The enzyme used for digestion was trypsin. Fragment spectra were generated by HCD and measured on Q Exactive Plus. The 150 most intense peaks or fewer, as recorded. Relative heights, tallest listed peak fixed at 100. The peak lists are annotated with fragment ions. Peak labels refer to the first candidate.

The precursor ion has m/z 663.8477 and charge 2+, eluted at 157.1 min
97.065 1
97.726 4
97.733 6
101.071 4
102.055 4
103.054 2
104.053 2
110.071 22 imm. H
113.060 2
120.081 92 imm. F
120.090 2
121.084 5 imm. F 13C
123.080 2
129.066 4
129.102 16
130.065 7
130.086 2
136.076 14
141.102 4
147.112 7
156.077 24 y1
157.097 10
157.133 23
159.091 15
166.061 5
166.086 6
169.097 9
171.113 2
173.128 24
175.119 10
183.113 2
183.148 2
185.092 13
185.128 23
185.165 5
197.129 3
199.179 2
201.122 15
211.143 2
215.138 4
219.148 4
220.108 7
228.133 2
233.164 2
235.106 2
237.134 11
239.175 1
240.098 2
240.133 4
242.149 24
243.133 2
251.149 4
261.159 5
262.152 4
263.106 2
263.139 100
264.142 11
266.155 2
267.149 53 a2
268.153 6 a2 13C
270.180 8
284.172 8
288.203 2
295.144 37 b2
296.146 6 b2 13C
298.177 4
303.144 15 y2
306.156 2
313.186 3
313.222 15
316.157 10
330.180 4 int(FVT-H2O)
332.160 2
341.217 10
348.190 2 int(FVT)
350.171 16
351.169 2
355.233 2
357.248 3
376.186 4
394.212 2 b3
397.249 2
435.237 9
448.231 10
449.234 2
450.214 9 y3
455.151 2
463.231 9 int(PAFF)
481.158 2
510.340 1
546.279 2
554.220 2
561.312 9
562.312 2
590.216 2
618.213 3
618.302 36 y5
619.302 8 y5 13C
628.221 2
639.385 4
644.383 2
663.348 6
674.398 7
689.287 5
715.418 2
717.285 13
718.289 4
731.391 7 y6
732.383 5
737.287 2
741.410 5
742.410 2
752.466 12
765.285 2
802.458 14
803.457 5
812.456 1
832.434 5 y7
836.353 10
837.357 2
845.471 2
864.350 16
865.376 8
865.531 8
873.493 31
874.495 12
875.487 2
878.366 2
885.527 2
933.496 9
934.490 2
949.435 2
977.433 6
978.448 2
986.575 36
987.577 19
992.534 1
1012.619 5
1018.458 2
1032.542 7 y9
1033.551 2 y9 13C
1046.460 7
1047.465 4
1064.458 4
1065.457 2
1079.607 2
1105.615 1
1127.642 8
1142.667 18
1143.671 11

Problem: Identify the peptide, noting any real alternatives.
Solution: FFVTTLPAFFH
Conf.: firm, 99%

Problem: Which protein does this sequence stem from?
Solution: Thioredoxin-related transmembrane protein 4 (Tmx4, Q8C0L0), residues 99 to 109.

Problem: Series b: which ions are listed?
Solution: b2 and b3.

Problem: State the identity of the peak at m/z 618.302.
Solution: m/z 618.302 corresponds to y5, i.e. the last 5 residues (PAFFH), charge 1+.

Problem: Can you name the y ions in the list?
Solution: y1, y2, y3, y5, y6, y7 and y9.